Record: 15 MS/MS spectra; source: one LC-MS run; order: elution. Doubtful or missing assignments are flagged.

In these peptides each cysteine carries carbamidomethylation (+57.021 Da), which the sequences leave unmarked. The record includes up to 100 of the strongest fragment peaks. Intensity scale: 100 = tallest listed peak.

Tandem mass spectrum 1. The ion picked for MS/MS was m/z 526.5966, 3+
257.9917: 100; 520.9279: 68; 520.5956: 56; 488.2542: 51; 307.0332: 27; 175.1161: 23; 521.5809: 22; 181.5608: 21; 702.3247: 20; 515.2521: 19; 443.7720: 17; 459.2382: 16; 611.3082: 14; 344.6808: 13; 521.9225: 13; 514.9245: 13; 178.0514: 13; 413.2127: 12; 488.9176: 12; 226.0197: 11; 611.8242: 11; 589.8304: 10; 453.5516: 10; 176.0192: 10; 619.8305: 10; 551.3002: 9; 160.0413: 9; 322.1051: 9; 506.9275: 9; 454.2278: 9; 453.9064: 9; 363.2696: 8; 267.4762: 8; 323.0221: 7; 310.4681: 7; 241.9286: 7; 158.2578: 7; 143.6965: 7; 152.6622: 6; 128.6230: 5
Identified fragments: 175.1161 (y1+ +R), 551.3002 (y4+ +GYR), 344.6808 (y5++ +H), 413.2127 (y6++ +H), 619.8305 (y9++ +EKR), 459.2382 (y10+++ +H), 702.3247 (b11++), 611.3082 (y9-NH3++), 322.1051 (b3-H2O+), 520.5956 (parent-H2O+++), 520.9279 (parent-NH3+++)
Peptide candidates:
1. DSHEKRHHGYRR (strong)
Modifications: none; Bonds covered: 6 of 11; From protein: Histatin-1 (HTN1, P15515); Organism: Homo sapiens; Stretches of unproven order: D1-S2, E4-R6, G9-R11

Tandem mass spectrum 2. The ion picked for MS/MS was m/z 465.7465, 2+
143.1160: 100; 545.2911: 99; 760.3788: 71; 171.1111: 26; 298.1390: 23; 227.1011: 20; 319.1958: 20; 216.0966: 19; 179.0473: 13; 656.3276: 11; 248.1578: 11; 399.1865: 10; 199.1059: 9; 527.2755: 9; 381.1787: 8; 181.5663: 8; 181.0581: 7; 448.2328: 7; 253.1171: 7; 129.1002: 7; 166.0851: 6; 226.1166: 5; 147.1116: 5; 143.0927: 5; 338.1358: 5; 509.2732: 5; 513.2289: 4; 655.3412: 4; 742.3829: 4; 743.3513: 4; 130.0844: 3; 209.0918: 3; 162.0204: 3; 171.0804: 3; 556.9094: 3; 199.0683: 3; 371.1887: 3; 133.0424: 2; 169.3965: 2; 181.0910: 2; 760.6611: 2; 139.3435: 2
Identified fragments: 147.1116 (y1+ +K), 248.1578 (y2+ +T), 319.1958 (y3+ +A), 448.2328 (y4+ +E), 545.2911 (y5+ +P), 760.3788 (y7+ +SQ), 171.1111 (b2+ +AV), 129.1002 (y1-H2O+), 130.0844 (y1-NH3+), 527.2755 (y5-H2O+), 655.3412 (y6-H2O+), 656.3276 (y6-NH3+), 743.3513 (y7-NH3+), 143.1160 (a2+), 199.1059 (internal PE-CO), 209.0918 (internal PE-H2O), 216.0966 (internal SQ), 226.1166 (internal QP), 227.1011 (internal PE), 298.1390 (internal PEA), 399.1865 (internal PEAT)
Peptide candidates:
1. AVSQPEATK (very strong)
Modifications: none; Bonds covered: 6 of 8; From protein: Lactotransferrin (LTF, P02788); Organism: Homo sapiens; Stretches of unproven order: A1-V2, S3-Q4

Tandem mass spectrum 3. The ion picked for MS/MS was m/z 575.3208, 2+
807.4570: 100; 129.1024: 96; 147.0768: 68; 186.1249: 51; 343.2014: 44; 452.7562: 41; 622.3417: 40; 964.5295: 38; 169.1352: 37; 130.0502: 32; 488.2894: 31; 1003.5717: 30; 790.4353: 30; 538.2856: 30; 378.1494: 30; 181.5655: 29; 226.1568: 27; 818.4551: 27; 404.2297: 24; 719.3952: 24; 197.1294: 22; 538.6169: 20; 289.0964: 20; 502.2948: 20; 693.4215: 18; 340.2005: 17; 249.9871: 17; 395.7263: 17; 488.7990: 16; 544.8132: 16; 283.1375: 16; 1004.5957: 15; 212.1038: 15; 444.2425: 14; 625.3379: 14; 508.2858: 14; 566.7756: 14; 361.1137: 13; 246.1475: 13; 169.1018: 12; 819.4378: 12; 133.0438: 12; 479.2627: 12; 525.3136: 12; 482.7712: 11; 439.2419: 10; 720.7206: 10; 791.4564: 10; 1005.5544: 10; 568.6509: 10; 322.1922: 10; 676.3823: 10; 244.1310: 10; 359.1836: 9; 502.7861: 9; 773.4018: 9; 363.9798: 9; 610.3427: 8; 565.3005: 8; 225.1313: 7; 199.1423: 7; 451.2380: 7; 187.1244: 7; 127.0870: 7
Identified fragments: 147.0768 (y1+ +Q), 246.1475 (y2+ +V), 343.2014 (y3+ +P), 625.3379 (y6+ +PAN), 964.5295 (y9+ +PKN), 482.7712 (y9++), 186.1249 (b2+ +GK), 525.3136 (b5+ +PKN), 693.4215 (b7+ +PA), 807.4570 (b8+ +N), 404.2297 (b8++), 452.7562 (b9++ +P), 1003.5717 (b10+ +V), 502.2948 (b10++), 130.0502 (y1-NH3+), 169.1018 (b2-NH3+), 508.2858 (b5-NH3+), 676.3823 (b7-NH3+), 790.4353 (b8-NH3+), 444.2425 (b9-NH3++), 169.1352 (internal PV-CO), 197.1294 (internal PV), 212.1038 (internal NP), 226.1568 (internal KP), 340.2005 (internal PKN), 479.2627 (internal PANPV)
Peptide candidates:
1. GKPKNPANPVQ (strong)
Modifications: none; Bonds covered: 6 of 10; Stretches of unproven order: G1-K2, P3-N5, P6-A7

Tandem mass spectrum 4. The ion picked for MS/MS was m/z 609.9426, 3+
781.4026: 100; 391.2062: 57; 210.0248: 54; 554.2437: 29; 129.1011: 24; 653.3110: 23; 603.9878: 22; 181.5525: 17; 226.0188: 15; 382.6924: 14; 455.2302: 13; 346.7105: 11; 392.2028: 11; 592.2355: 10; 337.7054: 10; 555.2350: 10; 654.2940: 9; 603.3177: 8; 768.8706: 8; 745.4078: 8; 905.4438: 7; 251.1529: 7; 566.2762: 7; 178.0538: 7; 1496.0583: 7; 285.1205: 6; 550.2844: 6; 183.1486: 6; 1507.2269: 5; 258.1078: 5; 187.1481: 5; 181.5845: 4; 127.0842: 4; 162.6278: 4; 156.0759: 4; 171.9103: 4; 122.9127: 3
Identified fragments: nothing assigned
Peptide candidates: no peptide assigned

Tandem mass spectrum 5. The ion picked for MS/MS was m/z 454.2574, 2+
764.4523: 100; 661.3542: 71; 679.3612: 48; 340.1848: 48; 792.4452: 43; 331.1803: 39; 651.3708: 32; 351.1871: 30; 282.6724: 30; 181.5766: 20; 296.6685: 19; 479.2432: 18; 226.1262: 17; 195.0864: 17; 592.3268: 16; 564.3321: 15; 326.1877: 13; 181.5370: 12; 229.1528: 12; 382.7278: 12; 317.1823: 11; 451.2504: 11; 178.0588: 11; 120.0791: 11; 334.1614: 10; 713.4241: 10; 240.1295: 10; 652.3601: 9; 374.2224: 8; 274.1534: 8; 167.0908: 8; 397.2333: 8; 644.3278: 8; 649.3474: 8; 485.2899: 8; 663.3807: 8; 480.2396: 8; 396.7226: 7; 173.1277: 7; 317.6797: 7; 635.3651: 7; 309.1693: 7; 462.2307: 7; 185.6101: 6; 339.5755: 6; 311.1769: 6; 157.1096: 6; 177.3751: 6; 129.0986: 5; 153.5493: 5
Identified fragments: 229.1528 (y2+ +LP), 713.4241 (y6+), 195.0864 (b2+ +GH), 351.1871 (b3+ +R), 479.2432 (b4+ +Q), 240.1295 (b4++), 592.3268 (b5+ +L), 296.6685 (b5++), 679.3612 (b6+ +S), 340.1848 (b6++), 792.4452 (b7+ +L), 396.7226 (b7++), 334.1614 (b3-NH3+), 661.3542 (b6-H2O+), 331.1803 (b6-H2O++), 167.0908 (a2+), 451.2504 (a4+), 564.3321 (a5+), 764.4523 (a7+)
Peptide candidates:
1. GHRQLSLP (strong)
Modifications: none; Bonds covered: 6 of 7; From protein: Proline-rich protein 4 (PRR4, Q16378); Organism: Homo sapiens; Stretches of unproven order: G1-H2

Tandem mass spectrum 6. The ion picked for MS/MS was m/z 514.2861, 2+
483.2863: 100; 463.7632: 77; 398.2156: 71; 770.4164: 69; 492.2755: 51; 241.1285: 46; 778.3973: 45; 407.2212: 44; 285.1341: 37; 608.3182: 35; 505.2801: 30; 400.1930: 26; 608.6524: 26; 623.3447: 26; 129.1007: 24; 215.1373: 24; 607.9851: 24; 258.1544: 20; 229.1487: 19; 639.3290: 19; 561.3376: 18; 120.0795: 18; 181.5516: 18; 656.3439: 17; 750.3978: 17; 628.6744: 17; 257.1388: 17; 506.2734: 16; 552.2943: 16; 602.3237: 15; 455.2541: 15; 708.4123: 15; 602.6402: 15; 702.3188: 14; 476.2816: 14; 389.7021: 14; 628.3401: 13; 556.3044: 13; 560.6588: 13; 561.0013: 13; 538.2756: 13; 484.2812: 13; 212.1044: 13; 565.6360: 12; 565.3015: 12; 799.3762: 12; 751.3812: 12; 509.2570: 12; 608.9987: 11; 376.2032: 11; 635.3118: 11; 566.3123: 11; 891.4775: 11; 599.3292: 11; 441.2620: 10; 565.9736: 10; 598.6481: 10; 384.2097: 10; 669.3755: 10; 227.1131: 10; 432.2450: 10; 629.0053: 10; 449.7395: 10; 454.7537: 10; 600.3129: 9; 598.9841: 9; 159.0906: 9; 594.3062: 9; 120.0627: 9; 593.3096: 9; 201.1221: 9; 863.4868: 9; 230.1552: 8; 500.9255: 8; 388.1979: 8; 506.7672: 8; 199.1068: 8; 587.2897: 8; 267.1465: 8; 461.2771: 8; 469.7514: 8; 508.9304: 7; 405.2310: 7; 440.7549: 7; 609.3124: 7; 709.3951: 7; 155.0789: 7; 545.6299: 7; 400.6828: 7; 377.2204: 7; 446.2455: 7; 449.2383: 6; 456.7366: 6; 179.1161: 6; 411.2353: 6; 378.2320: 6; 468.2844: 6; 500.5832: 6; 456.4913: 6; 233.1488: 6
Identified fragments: 233.1488 (y2+ +IT), 476.2816 (y4+ +SR), 623.3447 (y5+ +F), 770.4164 (y6+ +F), 463.7632 (y7++ +R), 258.1544 (b2+ +TR), 405.2310 (b3+ +F), 552.2943 (b4+ +F), 639.3290 (b5+ +S), 398.2156 (b6++ +R), 454.7537 (b7++ +I), 215.1373 (y2-H2O+), 455.2541 (y7-NH3++), 241.1285 (b2-NH3+), 388.1979 (b3-NH3+), 778.3973 (b6-NH3+), 389.7021 (b6-NH3++), 891.4775 (b7-NH3+), 446.2455 (b7-NH3++), 505.2801 (parent-H2O++), 538.2756 (internal RFFS), 120.0795 (immonium F)
Peptide candidates:
1. TRFFSRIT (very strong)
Modifications: none; Bonds covered: 7 of 7; From protein: Mesothelin (MSLN, Q13421); Organism: Homo sapiens; Stretches of unproven order: none

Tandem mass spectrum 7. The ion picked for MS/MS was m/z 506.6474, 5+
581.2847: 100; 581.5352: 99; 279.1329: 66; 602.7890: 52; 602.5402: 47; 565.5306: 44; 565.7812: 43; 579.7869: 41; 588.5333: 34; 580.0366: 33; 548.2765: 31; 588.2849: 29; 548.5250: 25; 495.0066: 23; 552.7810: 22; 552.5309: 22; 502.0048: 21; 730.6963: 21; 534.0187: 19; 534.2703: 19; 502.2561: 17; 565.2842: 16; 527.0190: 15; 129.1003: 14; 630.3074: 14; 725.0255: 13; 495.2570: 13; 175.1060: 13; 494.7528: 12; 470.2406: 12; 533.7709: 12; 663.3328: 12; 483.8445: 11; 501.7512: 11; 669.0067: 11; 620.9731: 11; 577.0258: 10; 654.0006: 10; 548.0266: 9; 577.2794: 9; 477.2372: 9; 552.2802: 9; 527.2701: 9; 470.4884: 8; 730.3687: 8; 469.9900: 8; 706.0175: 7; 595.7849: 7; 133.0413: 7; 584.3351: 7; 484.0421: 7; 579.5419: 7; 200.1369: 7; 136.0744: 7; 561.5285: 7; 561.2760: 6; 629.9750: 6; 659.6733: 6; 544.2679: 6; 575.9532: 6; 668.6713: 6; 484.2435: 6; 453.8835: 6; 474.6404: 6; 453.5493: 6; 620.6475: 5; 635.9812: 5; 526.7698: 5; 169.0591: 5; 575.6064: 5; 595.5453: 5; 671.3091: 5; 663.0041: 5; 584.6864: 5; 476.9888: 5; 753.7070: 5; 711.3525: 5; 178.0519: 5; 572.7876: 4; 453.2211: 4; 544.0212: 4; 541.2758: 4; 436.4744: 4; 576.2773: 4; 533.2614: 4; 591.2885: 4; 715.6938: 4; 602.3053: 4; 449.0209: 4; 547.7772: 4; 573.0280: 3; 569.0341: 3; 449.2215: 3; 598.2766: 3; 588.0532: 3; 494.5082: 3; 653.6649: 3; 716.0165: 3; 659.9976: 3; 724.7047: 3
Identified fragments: nothing assigned
Peptide candidates: none found

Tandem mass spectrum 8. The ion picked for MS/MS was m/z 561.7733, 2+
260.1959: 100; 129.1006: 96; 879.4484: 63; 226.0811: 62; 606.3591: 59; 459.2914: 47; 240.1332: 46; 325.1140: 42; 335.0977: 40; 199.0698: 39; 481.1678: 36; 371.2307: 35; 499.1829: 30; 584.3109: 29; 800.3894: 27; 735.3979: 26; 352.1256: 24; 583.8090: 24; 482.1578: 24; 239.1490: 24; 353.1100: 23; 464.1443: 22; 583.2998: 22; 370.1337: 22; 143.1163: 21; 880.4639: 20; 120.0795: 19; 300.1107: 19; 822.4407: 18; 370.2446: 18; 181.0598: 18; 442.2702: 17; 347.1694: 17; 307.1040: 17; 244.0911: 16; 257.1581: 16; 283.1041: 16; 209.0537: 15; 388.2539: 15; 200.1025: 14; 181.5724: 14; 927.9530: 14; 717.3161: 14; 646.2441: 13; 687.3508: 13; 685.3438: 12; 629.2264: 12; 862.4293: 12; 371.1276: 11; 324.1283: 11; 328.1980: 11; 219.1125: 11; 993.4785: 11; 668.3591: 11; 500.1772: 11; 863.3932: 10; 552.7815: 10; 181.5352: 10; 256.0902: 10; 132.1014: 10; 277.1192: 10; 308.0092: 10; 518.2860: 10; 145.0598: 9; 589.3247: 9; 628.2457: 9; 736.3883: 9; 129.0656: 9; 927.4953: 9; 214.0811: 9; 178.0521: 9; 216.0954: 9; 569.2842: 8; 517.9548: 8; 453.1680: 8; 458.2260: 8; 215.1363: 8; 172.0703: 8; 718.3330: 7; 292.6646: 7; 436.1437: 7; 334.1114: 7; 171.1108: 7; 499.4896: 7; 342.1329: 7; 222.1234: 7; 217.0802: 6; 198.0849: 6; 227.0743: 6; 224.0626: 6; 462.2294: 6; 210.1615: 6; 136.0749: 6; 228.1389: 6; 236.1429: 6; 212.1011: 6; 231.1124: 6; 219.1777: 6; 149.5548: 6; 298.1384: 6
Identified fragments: 132.1014 (y1+ +L), 260.1959 (y2+ +K), 388.2539 (y3+ +Q), 459.2914 (y4+ +A), 606.3591 (y5+ +F), 735.3979 (y6+ +E), 822.4407 (y7+ +S), 879.4484 (y8+ +G), 244.0911 (b2+ +EN), 370.2446 (y3-H2O+), 371.2307 (y3-NH3+), 862.4293 (y8-NH3+), 226.0811 (b2-H2O+), 283.1041 (b3-H2O+), 370.1337 (b4-H2O+), 646.2441 (b6-H2O+), 216.0954 (a2+), 328.1980 (internal AQK), 347.1694 (internal FAQ), 120.0795 (immonium F)
Peptide candidates:
1. ENGSEFAQKL (very strong)
Modifications: none; Bonds covered: 8 of 9; From protein: Extracellular glycoprotein lacritin (LACRT, Q9GZZ8); Organism: Homo sapiens; Stretches of unproven order: E1-N2

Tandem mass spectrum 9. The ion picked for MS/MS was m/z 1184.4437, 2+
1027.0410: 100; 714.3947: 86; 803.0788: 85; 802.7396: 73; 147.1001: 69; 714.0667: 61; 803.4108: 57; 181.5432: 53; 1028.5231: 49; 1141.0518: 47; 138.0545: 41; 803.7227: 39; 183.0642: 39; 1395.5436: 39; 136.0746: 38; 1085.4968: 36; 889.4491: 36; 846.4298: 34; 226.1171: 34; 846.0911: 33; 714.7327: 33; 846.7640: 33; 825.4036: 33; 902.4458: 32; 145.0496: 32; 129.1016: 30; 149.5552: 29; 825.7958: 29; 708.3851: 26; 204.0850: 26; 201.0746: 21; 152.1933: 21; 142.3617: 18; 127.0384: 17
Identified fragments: nothing assigned
Peptide candidates: unknown

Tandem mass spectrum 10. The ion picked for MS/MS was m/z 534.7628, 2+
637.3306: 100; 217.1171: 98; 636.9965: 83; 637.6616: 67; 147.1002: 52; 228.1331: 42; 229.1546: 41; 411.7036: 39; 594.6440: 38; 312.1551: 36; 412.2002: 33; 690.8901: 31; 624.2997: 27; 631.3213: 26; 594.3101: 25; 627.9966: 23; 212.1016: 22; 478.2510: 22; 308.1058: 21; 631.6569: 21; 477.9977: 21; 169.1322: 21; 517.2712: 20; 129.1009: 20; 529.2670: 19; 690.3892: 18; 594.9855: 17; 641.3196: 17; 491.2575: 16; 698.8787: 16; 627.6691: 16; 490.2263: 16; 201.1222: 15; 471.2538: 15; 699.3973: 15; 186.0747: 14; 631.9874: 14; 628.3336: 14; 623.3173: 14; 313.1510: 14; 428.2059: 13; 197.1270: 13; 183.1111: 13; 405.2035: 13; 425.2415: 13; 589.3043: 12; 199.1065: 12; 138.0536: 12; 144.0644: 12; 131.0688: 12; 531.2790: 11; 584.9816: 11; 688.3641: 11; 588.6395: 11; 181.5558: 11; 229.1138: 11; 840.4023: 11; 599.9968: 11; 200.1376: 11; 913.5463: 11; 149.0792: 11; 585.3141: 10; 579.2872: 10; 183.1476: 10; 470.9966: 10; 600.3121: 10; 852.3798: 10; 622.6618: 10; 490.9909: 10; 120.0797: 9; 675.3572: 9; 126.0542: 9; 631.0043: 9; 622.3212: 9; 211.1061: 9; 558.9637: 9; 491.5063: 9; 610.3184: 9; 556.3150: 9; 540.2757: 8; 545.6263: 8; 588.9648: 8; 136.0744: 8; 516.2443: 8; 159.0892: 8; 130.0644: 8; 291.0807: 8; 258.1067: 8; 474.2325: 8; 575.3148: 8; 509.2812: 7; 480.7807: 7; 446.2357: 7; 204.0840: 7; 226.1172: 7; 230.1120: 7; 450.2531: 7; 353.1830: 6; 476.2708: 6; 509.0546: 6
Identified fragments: 217.1171 (y2+ +PT), 428.2059 (y4+ +PN), 529.2670 (y5+ +T), 840.4023 (y8+ +PVD), 229.1138 (b2+ +LD), 425.2415 (b4+ +PV), 540.2757 (b5+ +D), 641.3196 (b6+ +T), 199.1065 (y2-H2O+), 313.1510 (y3-H2O+), 211.1061 (b2-H2O+), 201.1222 (a2+)
Peptide candidates:
1. LDPVDTPNPT (weak)

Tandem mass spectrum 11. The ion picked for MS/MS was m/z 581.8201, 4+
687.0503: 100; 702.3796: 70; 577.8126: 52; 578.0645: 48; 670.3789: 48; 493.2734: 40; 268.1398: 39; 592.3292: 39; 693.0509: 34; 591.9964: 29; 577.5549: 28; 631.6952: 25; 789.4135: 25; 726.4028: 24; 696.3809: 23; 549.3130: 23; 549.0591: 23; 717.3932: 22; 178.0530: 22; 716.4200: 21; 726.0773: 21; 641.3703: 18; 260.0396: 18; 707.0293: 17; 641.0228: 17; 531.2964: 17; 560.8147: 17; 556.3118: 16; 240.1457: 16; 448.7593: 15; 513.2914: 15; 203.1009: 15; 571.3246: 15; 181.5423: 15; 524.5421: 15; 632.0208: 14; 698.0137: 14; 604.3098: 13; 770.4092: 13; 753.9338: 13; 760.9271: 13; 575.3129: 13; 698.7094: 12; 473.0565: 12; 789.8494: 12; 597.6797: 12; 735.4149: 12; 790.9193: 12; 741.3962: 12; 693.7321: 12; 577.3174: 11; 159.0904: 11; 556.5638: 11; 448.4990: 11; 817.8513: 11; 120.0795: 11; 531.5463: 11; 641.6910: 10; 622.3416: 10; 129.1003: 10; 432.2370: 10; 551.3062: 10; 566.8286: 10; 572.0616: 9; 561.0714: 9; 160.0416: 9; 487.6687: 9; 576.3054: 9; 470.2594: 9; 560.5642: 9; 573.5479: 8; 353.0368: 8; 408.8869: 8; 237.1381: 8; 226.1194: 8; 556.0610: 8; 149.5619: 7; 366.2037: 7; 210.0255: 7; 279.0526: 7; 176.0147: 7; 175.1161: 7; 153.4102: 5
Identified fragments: nothing assigned
Peptide candidates: unassigned

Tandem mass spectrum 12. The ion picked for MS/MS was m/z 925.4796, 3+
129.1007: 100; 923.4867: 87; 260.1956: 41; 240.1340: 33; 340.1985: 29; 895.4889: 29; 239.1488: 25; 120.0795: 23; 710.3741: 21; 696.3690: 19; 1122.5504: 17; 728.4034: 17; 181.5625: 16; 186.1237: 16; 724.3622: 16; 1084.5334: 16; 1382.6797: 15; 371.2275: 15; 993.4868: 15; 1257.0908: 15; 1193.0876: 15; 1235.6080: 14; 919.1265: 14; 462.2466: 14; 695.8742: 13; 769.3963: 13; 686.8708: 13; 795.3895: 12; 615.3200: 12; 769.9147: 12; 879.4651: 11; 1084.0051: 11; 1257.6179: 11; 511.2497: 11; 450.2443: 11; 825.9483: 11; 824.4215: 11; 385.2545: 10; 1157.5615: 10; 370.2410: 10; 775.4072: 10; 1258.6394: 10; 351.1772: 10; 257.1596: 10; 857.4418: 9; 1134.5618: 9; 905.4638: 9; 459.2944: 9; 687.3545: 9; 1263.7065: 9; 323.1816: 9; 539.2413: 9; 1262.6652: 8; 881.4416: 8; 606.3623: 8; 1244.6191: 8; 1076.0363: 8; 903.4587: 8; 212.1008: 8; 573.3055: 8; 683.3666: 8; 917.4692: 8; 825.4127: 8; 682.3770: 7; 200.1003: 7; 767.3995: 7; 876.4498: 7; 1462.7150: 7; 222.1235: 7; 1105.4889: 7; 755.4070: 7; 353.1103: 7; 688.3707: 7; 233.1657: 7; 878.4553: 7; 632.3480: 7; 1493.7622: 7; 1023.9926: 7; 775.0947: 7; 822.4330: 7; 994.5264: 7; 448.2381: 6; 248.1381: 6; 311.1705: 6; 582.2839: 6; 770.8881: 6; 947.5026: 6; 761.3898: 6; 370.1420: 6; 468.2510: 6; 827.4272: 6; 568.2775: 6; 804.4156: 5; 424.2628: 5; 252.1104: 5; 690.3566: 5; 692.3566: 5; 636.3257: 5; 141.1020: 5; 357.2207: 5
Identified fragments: nothing assigned
Peptide candidates: no peptide assigned

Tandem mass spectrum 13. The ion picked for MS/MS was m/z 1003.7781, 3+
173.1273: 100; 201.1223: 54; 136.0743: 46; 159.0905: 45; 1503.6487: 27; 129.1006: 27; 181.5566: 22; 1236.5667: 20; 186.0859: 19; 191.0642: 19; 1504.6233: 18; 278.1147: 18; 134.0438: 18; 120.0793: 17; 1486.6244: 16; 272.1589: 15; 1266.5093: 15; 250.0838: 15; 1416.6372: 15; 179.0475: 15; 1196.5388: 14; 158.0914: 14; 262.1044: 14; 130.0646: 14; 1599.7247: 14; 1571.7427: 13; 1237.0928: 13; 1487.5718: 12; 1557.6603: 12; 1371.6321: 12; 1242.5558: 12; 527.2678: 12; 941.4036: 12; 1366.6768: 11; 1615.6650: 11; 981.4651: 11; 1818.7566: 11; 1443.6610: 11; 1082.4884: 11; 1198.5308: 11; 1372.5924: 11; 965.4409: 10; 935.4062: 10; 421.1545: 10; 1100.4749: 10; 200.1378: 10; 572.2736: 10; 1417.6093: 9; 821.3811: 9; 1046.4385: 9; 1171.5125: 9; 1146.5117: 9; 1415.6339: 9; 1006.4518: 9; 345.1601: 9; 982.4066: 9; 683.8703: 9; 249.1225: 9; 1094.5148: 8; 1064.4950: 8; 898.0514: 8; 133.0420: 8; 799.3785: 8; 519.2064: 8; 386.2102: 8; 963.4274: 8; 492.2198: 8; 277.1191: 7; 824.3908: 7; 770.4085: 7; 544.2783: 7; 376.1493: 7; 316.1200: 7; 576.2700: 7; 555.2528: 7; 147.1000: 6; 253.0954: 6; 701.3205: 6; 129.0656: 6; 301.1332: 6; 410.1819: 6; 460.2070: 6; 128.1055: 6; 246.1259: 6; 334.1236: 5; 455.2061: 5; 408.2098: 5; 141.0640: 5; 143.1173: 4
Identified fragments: nothing assigned
Peptide candidates: unidentified

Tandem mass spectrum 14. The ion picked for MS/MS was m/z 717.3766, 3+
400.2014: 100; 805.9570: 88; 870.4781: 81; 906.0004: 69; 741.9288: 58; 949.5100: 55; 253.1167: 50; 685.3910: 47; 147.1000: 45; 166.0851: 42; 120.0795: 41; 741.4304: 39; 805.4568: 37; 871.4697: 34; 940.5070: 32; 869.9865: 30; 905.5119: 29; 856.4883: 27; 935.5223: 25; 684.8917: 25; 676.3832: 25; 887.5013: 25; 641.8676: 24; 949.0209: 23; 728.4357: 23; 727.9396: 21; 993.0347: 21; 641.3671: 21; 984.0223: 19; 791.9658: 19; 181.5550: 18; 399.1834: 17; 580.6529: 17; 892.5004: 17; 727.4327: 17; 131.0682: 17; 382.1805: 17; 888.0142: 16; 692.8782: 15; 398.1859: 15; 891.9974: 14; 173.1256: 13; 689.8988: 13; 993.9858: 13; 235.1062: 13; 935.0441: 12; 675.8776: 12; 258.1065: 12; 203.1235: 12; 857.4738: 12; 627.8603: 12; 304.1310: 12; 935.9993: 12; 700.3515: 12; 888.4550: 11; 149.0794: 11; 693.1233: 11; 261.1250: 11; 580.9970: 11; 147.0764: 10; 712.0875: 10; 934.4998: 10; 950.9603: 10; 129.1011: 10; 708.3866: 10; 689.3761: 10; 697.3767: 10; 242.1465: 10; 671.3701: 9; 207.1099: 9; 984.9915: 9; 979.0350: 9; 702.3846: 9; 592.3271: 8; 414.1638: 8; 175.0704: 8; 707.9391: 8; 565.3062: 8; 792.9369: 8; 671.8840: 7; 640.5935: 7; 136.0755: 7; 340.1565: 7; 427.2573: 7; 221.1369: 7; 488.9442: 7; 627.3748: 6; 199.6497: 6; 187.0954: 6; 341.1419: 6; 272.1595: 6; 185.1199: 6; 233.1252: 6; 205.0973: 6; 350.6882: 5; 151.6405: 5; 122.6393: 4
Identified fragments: nothing assigned
Peptide candidates: no confident match

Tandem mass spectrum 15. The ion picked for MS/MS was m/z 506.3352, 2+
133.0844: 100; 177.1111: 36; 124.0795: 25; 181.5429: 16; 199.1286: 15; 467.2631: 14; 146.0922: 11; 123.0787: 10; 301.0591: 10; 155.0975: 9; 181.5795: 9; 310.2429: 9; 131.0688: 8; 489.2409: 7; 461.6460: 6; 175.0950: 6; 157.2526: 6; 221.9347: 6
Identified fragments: nothing assigned
Peptide candidates: unknown

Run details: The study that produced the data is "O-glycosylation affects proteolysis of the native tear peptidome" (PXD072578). Organism: Homo sapiens. The samples were not digested with a protease. Peptides were fragmented with HCD and the spectra were recorded on Orbitrap Eclipse.